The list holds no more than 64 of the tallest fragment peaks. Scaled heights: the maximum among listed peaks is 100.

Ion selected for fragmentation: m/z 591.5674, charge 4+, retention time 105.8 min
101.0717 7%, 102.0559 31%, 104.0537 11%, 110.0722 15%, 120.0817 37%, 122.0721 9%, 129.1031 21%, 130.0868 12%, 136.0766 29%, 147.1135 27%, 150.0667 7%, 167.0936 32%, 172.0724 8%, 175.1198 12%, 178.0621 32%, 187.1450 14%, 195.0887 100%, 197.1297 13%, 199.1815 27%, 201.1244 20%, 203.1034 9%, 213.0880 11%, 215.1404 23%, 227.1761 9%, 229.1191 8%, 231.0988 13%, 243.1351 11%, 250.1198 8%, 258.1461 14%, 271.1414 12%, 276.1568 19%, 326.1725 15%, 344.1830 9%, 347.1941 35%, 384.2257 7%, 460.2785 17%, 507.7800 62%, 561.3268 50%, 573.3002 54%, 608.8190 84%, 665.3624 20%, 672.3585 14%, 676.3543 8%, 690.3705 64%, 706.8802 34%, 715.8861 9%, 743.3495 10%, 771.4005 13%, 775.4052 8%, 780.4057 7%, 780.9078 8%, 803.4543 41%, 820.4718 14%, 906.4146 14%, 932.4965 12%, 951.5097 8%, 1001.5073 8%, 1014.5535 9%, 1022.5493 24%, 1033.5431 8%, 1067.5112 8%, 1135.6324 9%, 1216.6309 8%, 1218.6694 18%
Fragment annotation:
* 195.0887 = b2
* 608.8190 = b11++
* 690.3705 = y6
* 507.7800 = b9++
* 573.3002 = b10++
* 561.3268 = y5
* 803.4543 = y7
* 347.1941 = y3
* 706.8802 = b13-H2O++
* 167.0936 = a2
* 102.0559 = E immonium
* 147.1135 = y1
* 215.1404 = int. LT
* 129.1031 = y1-H2O
* 665.3624 = b12++
* 276.1568 = y2
* 460.2785 = y4
* 110.0722 = H immonium
* 326.1725 = int. LTE-H2O
* 258.1461 = y2-H2O
* 187.1450 = int. LT-CO
* 672.3585 = y6-H2O
* 197.1297 = int. LT-H2O
* 771.4005 = b14-H2O++
* 231.0988 = int. TE
* 130.0868 = y1-NH3
* 932.4965 = y8
* 243.1351 = int. EL
* 104.0537 = M immonium
* 213.0880 = int. PD
* 1014.5535 = b9
* 344.1830 = int. LTE
* 203.1034 = int. TE-CO
* 715.8861 = b13++
* 780.9078 = b14++ 13C
* 676.3543 = b6
* 1216.6309 = b11
* 1033.5431 = y9
* 780.4057 = b14++
* 101.0717 = Q immonium
Peptide matches:
1. GHPDRLPLQMALTELETLAEK selected as M+1 90%
Share of listed intensity explained: 74% | Taxon: Homo sapiens

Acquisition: The sample material stems from Homo sapiens. Conditions of this sample: material: bladder tissue; method: LC-MS/MS, Q Exactive HF. The sample was digested using trypsin. Fragmentation mode: HCD.